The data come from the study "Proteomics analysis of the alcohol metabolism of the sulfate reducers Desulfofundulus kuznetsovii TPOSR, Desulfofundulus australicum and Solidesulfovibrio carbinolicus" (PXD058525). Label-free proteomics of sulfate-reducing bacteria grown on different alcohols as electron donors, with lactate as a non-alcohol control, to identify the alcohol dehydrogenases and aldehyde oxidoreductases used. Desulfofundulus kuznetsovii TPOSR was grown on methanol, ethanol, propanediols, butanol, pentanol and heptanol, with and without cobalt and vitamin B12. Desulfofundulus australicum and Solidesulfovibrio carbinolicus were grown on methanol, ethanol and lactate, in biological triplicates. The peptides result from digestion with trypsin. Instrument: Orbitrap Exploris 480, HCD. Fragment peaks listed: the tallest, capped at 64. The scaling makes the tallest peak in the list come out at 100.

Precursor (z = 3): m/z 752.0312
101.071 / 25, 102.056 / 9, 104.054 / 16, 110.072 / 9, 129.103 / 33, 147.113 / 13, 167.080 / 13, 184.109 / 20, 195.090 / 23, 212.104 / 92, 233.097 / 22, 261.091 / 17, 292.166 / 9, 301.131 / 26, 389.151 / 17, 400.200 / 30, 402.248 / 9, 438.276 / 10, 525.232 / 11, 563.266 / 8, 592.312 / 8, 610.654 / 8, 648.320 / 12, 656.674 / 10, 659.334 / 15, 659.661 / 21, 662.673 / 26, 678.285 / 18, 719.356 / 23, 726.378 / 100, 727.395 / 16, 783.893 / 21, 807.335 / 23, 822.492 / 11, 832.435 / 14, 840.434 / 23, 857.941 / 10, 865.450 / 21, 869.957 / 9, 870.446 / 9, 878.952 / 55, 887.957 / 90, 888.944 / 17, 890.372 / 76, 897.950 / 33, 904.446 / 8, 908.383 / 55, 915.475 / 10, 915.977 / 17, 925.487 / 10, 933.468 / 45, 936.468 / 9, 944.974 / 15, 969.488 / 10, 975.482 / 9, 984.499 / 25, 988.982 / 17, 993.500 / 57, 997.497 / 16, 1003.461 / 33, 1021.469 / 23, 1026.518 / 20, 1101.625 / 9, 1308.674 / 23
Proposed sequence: MEQADLDPAEKGHIAMDNIR, probability 99%
Modified residues: none
Theoretical neutral mass: 2253.0518 Da
Explained intensity: 31%
Bond coverage: 11 of 19
Source protein: Protein TolQ (C3Y92_14125, A0A4P6HNF4)
Neutral mass: 2253.072 Da
Residues whose order the peaks leave open: M1-E2, P8-K11, G12-H13, M16-D17, N18-R20
Marked peaks: 101.071 immonium Q; 102.056 immonium E; 104.054 immonium M; 110.072 immonium H; 233.097 a2; 261.091 b2; 389.151 b3; 402.248 y3; 648.320 y5; 719.356 y6; 726.378 y13 2+; 783.893 y14 2+; 832.435 y7; 840.434 y15 2+; 888.944 y16-H2O 2+; 897.950 y16 2+; 933.468 y17 2+; 988.982 y18-NH3 2+; 997.497 y18 2+; 1026.518 y9